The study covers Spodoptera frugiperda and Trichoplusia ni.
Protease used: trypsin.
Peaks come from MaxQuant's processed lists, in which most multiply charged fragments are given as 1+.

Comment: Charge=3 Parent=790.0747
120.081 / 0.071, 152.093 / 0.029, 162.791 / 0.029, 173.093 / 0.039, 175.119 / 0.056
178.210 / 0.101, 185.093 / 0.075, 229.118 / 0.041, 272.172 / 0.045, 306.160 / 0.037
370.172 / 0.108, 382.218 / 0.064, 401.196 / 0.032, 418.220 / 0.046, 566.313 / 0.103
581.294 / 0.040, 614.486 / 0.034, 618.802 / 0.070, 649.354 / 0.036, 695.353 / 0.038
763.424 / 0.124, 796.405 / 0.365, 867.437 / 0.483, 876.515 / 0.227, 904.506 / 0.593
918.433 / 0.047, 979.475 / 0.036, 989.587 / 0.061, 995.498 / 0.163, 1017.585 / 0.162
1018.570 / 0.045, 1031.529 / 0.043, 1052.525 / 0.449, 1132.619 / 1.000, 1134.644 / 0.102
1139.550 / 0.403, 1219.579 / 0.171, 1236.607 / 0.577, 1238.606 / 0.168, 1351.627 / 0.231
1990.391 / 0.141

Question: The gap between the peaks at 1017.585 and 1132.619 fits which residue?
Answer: Measured gap 115.034 versus residue mass 115.027: a match to aspartate (D).

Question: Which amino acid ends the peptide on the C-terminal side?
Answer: Arginine, symbol R.

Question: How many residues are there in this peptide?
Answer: Peptide length = 20 residues.

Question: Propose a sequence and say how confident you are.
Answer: FNRYPLIIDPSGQATEFIMR [secure, 99%]

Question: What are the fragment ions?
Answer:
120.081: immonium F
173.093: internal-AT
175.119: y1
185.093: internal-PS
229.118: internal-ID
306.160: y2
370.172: internal-PSGQ
401.196: b3-NH3
418.220: b3
566.313: y4
618.802: y11 2+
695.353: y5
796.405: y6
867.437: y7
876.515: a7
904.506: b7
995.498: y8
1017.585: b8
1052.525: y9
1132.619: b9
1139.550: y10
1219.579: y11-NH3
1236.607: y11
1351.627: y12

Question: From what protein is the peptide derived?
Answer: Dynein heavy chain, cytoplasmic (LOC118274050, A0A9R0EEP0, Spodoptera frugiperda), residues 3593 to 3612; the same sequence is also encoded elsewhere (other genes: 2).

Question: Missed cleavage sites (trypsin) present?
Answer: 1, namely after R3.